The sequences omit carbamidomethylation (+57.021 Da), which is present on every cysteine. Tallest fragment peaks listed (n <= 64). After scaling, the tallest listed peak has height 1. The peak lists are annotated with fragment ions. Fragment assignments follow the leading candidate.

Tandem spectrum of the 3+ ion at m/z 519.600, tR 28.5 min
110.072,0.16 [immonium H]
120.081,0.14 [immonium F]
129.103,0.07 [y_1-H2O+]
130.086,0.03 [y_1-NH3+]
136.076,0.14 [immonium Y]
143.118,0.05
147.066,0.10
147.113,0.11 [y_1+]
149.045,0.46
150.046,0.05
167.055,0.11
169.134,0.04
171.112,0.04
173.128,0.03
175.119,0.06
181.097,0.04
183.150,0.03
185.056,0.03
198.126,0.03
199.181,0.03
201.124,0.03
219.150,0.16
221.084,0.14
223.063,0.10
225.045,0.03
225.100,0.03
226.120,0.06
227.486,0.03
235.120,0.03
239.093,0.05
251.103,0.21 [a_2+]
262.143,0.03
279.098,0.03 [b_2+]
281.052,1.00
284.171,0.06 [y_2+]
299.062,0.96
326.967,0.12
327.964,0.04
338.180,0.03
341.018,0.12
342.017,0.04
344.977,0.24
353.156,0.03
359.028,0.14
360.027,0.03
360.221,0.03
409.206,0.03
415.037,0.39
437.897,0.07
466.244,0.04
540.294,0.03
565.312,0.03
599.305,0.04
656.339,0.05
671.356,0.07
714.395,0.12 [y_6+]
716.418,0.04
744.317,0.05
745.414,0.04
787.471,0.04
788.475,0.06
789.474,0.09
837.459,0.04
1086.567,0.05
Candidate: DYLSHQVPVSFHK - fairly high, 90%
Modifications: none | Formula: C72H105N19O20 | Cleavages seen: 4 of 12 | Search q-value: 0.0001

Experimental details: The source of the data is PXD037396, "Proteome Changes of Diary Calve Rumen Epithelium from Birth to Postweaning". Biological source: Bos taurus. For digestion, trypsin was used. How were the spectra acquired? On Q Exactive HF, using HCD.